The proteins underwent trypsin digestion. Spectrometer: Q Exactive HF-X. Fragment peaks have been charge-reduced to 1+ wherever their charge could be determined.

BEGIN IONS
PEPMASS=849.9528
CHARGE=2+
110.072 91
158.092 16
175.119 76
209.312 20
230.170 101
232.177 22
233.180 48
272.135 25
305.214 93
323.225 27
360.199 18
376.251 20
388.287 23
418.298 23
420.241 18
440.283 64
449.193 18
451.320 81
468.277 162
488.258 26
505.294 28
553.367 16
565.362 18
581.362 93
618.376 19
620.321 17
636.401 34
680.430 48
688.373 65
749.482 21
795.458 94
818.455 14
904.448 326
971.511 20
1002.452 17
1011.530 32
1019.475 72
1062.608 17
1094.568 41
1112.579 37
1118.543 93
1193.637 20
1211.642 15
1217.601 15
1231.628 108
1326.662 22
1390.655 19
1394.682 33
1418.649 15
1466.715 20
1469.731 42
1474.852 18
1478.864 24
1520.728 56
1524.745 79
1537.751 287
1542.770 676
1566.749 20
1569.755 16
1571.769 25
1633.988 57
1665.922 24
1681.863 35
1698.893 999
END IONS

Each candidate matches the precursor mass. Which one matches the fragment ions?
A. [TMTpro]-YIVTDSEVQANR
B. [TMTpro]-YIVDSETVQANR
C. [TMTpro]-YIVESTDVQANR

B, that is, [TMTpro]-YIVDSETVQANR. The matched b and y ions number 11 for A, 15 for B and 11 for C.

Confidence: very high
Matched peaks:
1698.893 precursor
904.448 y8
468.277 b1
1231.628 y11
795.458 b4
581.362 b2
1118.543 y10
305.214 tag ion
175.119 y1
1019.475 y9
688.373 y6
440.283 a1
680.430 b3
1094.568 b7-18
1112.579 b7
1011.530 b6
488.258 y4
272.135 y2-17
1193.637 b8-18
360.199 y3
1002.452 y9-17
553.367 a2
158.092 y1-17
1211.642 b8